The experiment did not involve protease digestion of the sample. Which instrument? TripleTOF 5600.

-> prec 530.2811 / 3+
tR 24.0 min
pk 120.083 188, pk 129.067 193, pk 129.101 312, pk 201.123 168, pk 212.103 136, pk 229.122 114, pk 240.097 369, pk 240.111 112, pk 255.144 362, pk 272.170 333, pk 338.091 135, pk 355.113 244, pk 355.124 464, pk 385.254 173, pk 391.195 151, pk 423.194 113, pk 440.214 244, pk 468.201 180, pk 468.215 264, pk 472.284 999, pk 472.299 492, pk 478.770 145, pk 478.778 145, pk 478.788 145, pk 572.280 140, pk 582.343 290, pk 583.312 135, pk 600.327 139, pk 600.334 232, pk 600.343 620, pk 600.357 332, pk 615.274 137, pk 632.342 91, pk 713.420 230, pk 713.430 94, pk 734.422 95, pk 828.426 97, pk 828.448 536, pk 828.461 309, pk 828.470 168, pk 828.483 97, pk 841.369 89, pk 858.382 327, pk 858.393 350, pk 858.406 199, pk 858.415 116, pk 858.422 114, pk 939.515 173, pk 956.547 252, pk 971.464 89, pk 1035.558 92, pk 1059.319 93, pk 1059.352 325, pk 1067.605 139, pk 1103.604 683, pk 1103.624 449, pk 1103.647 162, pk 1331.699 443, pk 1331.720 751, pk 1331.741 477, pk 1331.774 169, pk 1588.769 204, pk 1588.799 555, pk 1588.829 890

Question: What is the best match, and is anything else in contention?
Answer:
1. EQDLFKDIQSLPR, firm

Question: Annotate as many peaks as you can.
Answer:
272.170 → y2
385.254 → y3
472.284 → y4
600.343 → y5
713.430 → y6
828.461 → y7
956.547 → y8
478.778 → y8²⁺
1103.624 → y9
1331.741 → y11
255.144 → y2-NH3
582.343 → y5-H2O
583.312 → y5-NH3
939.515 → y8-NH3
240.097 → b2-H2O
355.124 → b3-H2O
468.215 → b4-H2O
615.274 → b5-H2O
858.393 → b7-H2O
971.464 → b8-H2O
1588.829 → precursor
391.195 → int. FKD
120.083 → immonium F

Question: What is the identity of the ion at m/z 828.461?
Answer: The signal at m/z 828.461 corresponds to y7, namely the last 7 residues (DIQSLPR), charge 1+.

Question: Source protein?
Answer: EH domain-containing protein 1 (EHD1, Q9H4M9), residues 275 to 287.

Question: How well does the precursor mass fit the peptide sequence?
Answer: The theoretical m/z is 530.2825, which gives an error of -2.6 ppm.